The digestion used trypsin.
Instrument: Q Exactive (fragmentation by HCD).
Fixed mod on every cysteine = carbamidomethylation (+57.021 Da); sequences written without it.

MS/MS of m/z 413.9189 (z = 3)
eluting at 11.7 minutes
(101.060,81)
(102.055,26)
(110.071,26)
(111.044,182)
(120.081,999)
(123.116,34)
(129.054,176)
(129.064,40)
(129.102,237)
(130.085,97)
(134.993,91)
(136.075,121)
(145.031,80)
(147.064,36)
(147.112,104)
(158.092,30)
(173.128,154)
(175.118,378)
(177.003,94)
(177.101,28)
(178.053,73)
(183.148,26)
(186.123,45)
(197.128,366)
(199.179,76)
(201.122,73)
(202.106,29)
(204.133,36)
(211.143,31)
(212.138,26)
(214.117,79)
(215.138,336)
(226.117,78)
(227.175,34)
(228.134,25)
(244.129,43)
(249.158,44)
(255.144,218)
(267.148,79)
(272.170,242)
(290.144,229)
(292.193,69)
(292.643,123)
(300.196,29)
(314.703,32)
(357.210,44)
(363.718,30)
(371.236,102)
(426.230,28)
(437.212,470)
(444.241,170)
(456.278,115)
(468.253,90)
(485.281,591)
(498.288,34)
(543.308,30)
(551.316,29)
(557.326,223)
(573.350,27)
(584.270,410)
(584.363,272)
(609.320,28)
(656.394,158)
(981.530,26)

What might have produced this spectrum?
* SIKDIVVNVPR, 99%

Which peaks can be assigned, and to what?
  158.092 y1-NH3
  173.128 a2
  175.118 y1
  186.123 y3²⁺
  201.122 b2
  255.144 y2-NH3
  272.170 y2
  357.210 int IKD
  371.236 y3
  426.230 b4-H2O
  444.241 b4
  456.278 int KDIV
  468.253 y4-NH3
  485.281 y4
  557.326 b5
  656.394 b6

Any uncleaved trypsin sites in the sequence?
Yes: after K3 (1 in all).

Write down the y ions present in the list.
y1, y2, y3 and y4.